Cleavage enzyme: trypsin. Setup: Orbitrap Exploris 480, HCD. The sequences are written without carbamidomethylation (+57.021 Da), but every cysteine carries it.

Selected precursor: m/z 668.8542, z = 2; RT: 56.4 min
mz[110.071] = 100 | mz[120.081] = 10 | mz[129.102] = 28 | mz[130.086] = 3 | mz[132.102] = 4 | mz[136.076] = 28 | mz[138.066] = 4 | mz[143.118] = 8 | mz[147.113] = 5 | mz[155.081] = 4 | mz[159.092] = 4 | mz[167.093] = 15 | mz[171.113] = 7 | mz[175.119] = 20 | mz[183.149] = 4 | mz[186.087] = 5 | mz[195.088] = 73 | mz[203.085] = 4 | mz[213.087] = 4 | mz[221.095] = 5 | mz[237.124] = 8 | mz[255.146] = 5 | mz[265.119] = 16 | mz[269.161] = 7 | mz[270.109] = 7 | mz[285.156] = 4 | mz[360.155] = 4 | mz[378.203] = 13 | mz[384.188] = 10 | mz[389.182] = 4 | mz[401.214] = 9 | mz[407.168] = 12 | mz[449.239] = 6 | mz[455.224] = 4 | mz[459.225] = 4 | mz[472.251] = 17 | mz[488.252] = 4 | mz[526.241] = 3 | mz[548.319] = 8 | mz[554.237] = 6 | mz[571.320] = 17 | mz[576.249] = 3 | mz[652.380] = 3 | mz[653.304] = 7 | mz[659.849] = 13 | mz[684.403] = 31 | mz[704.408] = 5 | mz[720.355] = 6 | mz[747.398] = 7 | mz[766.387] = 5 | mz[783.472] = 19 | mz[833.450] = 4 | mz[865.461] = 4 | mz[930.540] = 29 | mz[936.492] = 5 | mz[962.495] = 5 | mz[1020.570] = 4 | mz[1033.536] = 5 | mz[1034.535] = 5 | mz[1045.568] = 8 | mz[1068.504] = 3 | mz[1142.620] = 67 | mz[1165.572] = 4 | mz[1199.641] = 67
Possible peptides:
#1 HGPDFVLVAPER: 99%
Elemental formula: C61H93N17O17
Monoisotopic mass: 1335.6935 Da
Error: +0.2 ppm
Matched intensity: 72%
Bonds covered: 10 of 11
Observed mass: 1335.694 Da
Fragment ions:
ion	m/z
y1 +R	175.119
y3 +PE	401.214
y4 +A	472.251
y5 +V	571.320
y6 +L	684.403
y7 +V	783.472
y8 +F	930.540
y9 +D	1045.568
y10 +P	1142.620
y11 +G	1199.641
b2 +HG	195.088
b4 +PD	407.168
b5 +F	554.237
b6 +V	653.304
b7 +L	766.387
b8 +V	865.461
b9 +A	936.492
y3-17	384.188
y4-17	455.224
a2	167.093
a5	526.241
prec-18^2	659.849
int. VA-28	143.118
int. GP	155.081
int. VA	171.113
int. PD	213.087
int. GPD	270.109
int. PDF	360.155
int. PDFV	459.225
H immonium	110.071
F immonium	120.081